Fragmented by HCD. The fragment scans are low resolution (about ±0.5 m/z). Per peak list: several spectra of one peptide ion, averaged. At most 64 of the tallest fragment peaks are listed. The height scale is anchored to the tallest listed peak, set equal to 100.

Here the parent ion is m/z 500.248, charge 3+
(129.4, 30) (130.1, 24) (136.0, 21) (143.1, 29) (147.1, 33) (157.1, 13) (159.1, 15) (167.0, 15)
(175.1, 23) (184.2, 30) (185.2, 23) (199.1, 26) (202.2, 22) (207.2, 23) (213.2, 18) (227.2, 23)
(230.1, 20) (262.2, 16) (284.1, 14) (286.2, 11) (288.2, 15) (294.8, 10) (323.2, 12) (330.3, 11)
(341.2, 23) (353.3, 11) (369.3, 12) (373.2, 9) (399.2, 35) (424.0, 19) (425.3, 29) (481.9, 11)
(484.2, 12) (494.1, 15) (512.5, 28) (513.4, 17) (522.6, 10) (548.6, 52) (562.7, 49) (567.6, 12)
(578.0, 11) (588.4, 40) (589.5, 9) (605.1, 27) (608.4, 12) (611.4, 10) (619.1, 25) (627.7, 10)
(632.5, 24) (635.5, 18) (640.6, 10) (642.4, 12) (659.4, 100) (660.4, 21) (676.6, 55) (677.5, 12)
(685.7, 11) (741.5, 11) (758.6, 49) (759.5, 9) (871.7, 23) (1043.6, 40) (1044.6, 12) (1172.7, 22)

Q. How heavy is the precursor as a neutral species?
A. A neutral mass of 1497.722 Da follows from (m/z − 1.00728) × 3.

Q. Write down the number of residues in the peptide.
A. Peptide length = 13 residues.

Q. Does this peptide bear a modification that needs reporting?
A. No.

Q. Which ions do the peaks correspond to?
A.
m/z 175.1: y1
m/z 288.2: y2
m/z 425.3: y3
m/z 588.4: y4
m/z 294.8: y4++
m/z 659.4: y5
m/z 758.6: y6
m/z 871.7: y7
m/z 494.1: y8++
m/z 1043.6: y9
m/z 522.6: y9++
m/z 1172.7: y10
m/z 635.5: y11++
m/z 230.1: b2
m/z 642.4: y5-NH3
m/z 202.2: a2
m/z 213.2: y3++ or b2-NH3
m/z 741.5: y6-NH3 or b7
m/z 589.5: y4 iso1
m/z 660.4: y5 iso1
m/z 759.5: y6 iso1
m/z 1044.6: y9 iso1

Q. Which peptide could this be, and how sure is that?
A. NDPEGDLVAYHLR 99%